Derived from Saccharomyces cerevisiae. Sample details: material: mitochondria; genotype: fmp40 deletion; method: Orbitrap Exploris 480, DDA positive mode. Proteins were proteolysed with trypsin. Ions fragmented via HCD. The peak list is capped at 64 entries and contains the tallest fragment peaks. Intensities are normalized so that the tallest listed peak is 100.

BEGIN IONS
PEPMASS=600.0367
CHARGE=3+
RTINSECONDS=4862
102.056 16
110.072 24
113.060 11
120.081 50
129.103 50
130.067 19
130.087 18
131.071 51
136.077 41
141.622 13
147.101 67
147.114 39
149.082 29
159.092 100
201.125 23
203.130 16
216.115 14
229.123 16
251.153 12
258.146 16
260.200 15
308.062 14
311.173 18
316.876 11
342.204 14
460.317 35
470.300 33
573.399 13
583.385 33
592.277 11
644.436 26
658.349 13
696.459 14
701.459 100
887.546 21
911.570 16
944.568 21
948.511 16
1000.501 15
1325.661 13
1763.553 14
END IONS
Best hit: KELVILGTGWGAISLLK
Probability: 0.99
Runners-up: nothing close
Modifications: none
Molecular formula: C85H144N20O22
Bond coverage: 12 of 16
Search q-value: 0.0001
Source protein: External NADH-ubiquinone oxidoreductase 2, mitochondrial (NDE2, Q07500)
Residues: 98-114
Neutral mass: 1797.088 Da
Order not shown by the fragments: K1-E2, L3-V4, G7-T8, S14-L15
Peaks accounted for:
mz,ion
102.056,imm E
129.103,y1-H2O
130.087,y1-NH3
147.114,y1
159.092,imm W
201.125,internal-IS
258.146,b2
260.200,y2
342.204,internal-ELV
460.317,y4
470.300,b4
573.399,y5
583.385,b5
644.436,y6
696.459,b6
701.459,y7
887.546,y8
911.570,b9
944.568,y9